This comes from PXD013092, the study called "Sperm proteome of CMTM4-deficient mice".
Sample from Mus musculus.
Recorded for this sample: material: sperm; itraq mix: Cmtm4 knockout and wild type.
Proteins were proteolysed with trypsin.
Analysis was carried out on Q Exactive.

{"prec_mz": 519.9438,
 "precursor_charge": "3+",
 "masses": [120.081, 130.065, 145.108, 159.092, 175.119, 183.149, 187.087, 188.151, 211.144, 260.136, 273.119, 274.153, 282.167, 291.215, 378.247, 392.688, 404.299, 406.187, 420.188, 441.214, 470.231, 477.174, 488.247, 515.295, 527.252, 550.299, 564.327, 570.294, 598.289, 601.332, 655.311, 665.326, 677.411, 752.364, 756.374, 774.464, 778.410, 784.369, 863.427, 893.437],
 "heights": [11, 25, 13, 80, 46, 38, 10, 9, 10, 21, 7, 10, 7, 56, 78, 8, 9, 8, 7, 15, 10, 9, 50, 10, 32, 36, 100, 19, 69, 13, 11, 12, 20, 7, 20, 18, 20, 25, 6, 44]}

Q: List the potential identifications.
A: (itraq4)-HGMGAWPIWSK(itraq4)
ID confidence: almost certain
Other candidates: nothing close

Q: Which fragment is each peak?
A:
- 564.327: y3
- 159.092: imm W
- 378.247: y2
- 598.289: b5
- 291.215: y1
- 183.149: int. PI-CO
- 527.252: b4
- 784.369: b6
- 677.411: y4
- 756.374: a6
- 570.294: a5
- 774.464: y5
- 441.214: b7^2
- 145.108: whole tag
- 274.153: y3-NH3^2
- 211.144: int. PI
- 470.231: b3
- 392.688: b6^2
- 282.167: b1

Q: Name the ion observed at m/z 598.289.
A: The ion b5 accounts for m/z 598.289: the first 5 residues (HGMGA), charge 1+.